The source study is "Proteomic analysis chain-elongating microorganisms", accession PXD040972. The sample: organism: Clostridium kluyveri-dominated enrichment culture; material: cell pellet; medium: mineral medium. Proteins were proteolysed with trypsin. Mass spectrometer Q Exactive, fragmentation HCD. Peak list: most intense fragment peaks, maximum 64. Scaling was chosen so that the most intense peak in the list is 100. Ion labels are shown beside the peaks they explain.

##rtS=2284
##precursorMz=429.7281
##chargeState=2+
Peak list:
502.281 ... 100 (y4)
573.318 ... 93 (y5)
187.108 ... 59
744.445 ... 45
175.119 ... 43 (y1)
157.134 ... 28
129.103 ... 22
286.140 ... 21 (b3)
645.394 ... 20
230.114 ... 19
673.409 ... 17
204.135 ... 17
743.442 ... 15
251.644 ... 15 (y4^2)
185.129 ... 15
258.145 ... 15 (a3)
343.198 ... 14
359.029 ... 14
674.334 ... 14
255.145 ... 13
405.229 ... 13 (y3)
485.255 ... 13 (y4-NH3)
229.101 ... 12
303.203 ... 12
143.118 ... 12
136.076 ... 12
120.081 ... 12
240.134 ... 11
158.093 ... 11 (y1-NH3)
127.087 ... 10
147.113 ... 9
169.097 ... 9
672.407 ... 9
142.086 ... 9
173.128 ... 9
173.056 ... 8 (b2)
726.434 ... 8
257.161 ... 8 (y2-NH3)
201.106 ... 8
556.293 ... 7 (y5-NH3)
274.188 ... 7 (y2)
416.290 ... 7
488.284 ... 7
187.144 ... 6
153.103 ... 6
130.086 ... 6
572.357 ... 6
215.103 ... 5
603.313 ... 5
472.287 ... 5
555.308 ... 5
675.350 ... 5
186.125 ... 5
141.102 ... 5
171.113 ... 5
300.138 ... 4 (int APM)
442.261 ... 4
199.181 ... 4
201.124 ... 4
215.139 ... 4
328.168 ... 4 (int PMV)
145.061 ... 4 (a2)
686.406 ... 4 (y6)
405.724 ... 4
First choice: N[+0.9840]GIAPMVR, 0.98
Modifications: deamidation on N1; Theoretical neutral mass: 857.4429 Da; Error: -1.5 ppm; Intensity explained: 40%; Cleavages seen: 6 of 7; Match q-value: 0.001; Precursor neutral mass: 857.442 Da; Order not fixed by the main ion series: N1-G2